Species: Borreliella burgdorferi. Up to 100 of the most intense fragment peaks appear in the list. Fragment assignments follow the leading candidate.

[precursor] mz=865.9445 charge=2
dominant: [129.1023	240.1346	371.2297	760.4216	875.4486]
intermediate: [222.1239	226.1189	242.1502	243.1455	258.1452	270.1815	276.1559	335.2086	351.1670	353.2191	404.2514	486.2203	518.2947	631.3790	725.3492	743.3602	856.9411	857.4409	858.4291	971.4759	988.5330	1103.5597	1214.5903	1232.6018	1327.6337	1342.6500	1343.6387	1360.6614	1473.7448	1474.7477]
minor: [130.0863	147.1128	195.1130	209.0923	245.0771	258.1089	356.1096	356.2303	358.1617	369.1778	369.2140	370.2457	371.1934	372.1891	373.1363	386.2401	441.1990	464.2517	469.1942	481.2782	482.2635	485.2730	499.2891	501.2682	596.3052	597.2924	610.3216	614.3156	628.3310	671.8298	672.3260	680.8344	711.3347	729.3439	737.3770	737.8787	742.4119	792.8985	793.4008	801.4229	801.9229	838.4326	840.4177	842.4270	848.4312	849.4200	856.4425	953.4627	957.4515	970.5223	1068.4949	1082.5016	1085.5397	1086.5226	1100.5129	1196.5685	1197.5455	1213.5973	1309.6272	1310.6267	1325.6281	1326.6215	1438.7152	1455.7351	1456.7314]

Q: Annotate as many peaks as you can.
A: {"y1-H2O": 129.1023, "y1-NH3": 130.0863, "y1": 147.1128, "b2-H2O": 240.1346, "int IQ": 242.1502, "int NK": 243.1455, "int ED": 245.0771, "int QE": 258.1089, "b2": 258.1452, "y2": 276.1559, "b3-H2O": 353.2191, "int INK": 356.2303, "int EDI": 358.1617, "int KIQ": 370.2457, "int IQE": 371.1934, "b3": 371.2297, "int NKE": 372.1891, "int QED": 373.1363, "y3-H2O": 386.2401, "y3": 404.2514, "b4-H2O": 481.2782, "b4-NH3": 482.2635, "int EINK": 485.2730, "int IQED": 486.2203, "b4": 499.2891, "y4-NH3": 501.2682, "y4": 518.2947, "b5-H2O": 610.3216, "b5": 628.3310, "y5": 631.3790, "y11-H2O^2+": 671.8298, "y11-NH3^2+": 672.3260, "y11^2+": 680.8344, "b6-H2O": 725.3492, "y12^2+": 737.3770, "y12^2+ 13C": 737.8787, "y6-H2O": 742.4119, "b6": 743.3602, "y6": 760.4216, "b13^2+": 792.8985, "b13^2+ 13C": 793.4008, "y13^2+": 801.4229, "y13^2+ 13C": 801.9229, "b7-H2O": 838.4326, "b7": 856.4425, "precursor-H2O^2+": 856.9411, "precursor-H2O^2+ 13C": 857.4409, "y7-NH3": 858.4291, "y7": 875.4486, "b8-H2O": 953.4627, "y8-H2O": 970.5223, "b8": 971.4759, "y8": 988.5330, "b9-H2O": 1082.5016, "y9-H2O": 1085.5397, "b9": 1100.5129, "y9": 1103.5597, "b10-NH3": 1196.5685, "b10": 1213.5973, "y10-H2O": 1214.5903, "y10": 1232.6018, "b11-H2O": 1309.6272, "b11-H2O 13C": 1310.6267, "b11": 1327.6337, "y11-H2O": 1342.6500, "y11-NH3": 1343.6387, "y11": 1360.6614, "b12-NH3": 1438.7152, "b12": 1455.7351, "y12-NH3": 1456.7314, "y12": 1473.7448, "y12 13C": 1474.7477}

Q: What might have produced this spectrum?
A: EKIQEDIN[+0.9840]EINKEK
Match probability: 99%

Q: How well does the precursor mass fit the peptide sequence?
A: The deviation from the calculated m/z of 865.9440 is +0.6 ppm.

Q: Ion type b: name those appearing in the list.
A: b2, b3, b4, b5, b6, b7, b8, b9, b10, b11, b12 and b13.

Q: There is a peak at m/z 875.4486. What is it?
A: m/z 875.4486 is y7: the last 7 residues (NEINKEK), charge 1+.

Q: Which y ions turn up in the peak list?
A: y1, y2, y3, y4, y5, y6, y7, y8, y9, y10, y11, y12 and y13.